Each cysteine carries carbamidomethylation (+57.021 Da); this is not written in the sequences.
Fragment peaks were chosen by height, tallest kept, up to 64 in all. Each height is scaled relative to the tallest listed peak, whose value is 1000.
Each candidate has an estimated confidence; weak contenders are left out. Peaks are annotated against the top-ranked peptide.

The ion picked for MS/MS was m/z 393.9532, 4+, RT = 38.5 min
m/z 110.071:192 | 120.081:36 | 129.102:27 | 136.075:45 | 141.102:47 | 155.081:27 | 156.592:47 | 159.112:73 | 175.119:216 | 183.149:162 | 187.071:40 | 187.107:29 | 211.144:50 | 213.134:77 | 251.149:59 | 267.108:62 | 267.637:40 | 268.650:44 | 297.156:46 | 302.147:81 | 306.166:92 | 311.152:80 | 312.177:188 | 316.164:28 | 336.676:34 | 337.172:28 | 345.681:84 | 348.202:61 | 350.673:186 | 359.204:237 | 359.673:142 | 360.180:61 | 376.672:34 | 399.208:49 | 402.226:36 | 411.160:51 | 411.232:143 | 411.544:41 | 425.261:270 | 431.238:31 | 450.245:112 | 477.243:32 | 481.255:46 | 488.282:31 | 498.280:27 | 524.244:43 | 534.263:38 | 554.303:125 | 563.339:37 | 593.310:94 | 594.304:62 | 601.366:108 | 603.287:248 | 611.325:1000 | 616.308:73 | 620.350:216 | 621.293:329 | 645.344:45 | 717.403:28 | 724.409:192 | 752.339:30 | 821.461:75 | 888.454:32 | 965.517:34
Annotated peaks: 110.071 is imm. H; 156.592 is y_2^2; 175.119 is y_1; 183.149 is int. PL-28; 187.071 is int. EG; 211.144 is int. PL; 213.134 is y_3^2; 251.149 is int. LH; 267.108 is int. HE; 268.650 is y_4-18^2; 306.166 is y_5^2; 312.177 is y_2; 348.202 is int. PLH; 376.672 is b_7^2; 402.226 is y_7-18^2; 411.160 is int. HEGS; 411.232 is y_7^2; 425.261 is y_3; 477.243 is int. PLHE; 481.255 is y_13^3; 534.263 is int. PLHEG; 554.303 is y_4; 593.310 is y_5-18; 594.304 is y_5-17; 611.325 is y_5; 616.308 is y_11^2; 621.293 is int. PLHEGS; 724.409 is y_6; 752.339 is b_7; 821.461 is y_7; 965.517 is y_9
Possible peptides: {"MPLHEGSPLGELHR": "secure"}
Mods: none
Calculated mass: 1571.7878 Da
Explained intensity: 62%
Backbone bonds with an ion: 10 of 13
Species: Homo sapiens
Observed mass: 1571.784 Da
Stretches of unproven order: P2-L3, H4-E5, G6-S7

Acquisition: The sample is from Homo sapiens. The enzyme used for digestion was trypsin. For these spectra the fragmentation method was HCD.